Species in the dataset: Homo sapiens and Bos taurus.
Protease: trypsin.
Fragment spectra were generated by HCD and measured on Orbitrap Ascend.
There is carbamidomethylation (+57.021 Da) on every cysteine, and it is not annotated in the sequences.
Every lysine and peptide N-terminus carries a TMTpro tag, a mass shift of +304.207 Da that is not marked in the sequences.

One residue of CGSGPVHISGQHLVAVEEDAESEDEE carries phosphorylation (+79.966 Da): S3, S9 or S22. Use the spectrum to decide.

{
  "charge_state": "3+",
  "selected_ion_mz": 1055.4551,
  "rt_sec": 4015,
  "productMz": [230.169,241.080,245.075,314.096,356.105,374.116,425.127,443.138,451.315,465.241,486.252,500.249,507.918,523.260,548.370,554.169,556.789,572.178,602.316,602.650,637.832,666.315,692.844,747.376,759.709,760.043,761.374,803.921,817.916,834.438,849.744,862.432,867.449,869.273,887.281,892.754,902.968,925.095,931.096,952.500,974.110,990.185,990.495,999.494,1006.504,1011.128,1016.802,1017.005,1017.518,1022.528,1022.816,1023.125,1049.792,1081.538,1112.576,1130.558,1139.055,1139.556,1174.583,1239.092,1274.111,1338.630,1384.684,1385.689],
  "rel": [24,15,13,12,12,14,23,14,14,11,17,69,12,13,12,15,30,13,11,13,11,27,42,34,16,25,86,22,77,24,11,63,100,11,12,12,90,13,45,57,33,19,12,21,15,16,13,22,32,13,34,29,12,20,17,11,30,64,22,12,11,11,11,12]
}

The modification is on S22: CGSGPVHISGQHLVAVEEDAES[Phospho]EDEE. Ion evidence (b12++ at 761.374, b14++ at 867.449 and b15++ at 902.968) fits S22, not S9. Supporting ion data: b12++ at 761.374, b14++ at 867.449 and b15++ at 902.968. Fit: S22, not S3.

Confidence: confident
Annotation: internal ED at 245.075, y3-H2O at 374.116, b1 at 465.241, b7++ at 500.249, b8++ at 556.789, b4 at 666.315, b11++ at 692.844, b12++ at 761.374, b13++ at 817.916, a6 at 834.438, b6 at 862.432, b14++ at 867.449, b15++ at 902.968, b16++ at 952.500, b7 at 999.494, b18++ at 1081.538, b8 at 1112.576, b19++ at 1139.055, b19++ iso1 at 1139.556, b20++ at 1174.583, b21++ at 1239.092, b11 at 1384.684, b11 iso1 at 1385.689